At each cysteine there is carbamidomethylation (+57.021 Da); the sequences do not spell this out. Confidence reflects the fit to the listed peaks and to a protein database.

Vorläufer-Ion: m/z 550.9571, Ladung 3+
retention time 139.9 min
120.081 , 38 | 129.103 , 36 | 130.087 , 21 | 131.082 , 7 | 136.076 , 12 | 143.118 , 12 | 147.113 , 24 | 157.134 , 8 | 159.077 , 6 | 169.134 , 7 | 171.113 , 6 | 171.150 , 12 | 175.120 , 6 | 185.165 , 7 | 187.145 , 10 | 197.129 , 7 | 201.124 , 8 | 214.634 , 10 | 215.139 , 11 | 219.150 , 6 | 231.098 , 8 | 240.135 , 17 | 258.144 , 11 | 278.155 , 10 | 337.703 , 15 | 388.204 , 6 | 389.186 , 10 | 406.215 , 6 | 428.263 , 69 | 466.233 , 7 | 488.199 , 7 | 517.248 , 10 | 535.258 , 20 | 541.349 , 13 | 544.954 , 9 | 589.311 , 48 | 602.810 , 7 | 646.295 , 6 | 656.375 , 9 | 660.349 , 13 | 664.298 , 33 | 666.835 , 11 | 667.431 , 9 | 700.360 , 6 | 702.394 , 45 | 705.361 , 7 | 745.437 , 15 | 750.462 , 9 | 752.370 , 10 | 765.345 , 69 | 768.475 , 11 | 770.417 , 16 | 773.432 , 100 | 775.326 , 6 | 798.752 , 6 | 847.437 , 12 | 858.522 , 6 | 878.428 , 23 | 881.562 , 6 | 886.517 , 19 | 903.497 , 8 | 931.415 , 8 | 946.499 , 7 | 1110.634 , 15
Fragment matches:
b7 773.432
y6 765.345
b5 589.311
b6 702.394
Imm-F 120.081
y1-H2O 129.103
y5 664.298
y1 147.113
y7 878.428
y1-NH3 130.087
y4 535.258
b8 886.517
a7 745.437
a2 143.118
int(LT) 215.139
int(LT-CO) 187.145
y3-NH3 389.186
y4-H2O 517.248
y2 278.155
precursor-H2O^3+ 544.954
int(TE) 231.098
int(LT-H2O) 197.129
y8-H2O^2+ 466.233
int(TEEQ) 488.199
y5-H2O 646.295
y3-H2O 388.204
a8 858.522
y3 406.215
b2 171.113
Ranked matches:
1. GIRFDLALTEEQMK, firm, 99%
Molecular formula: C72H119N19O23S
Theoretical neutral mass: 1649.8447 Da
Explained intensity: 61%
Backbone bonds with an ion: 10 of 13
Protein match: Large ribosomal subunit protein bL19m (Mrpl19, Q9D338)
Protein positions: 242-255
Protein's organism: Mus musculus
Probable co-eluting peptide: GVLRQITLNDLPVGR (3+, m/z 550.99): y1 175.120, y4 428.263, y5 541.349, y6 656.375, b6 667.431, b7 768.475, y7 770.417, b8 881.562, b10 1110.634

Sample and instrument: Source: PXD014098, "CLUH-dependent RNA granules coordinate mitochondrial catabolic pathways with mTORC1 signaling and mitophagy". Material from Mus musculus was analysed. Sample details: material: primary hepatocytes; genotype: liver-specific Cluh knockout. Digestion of the proteins employed trypsin. Data were collected with HCD fragmentation on Q Exactive.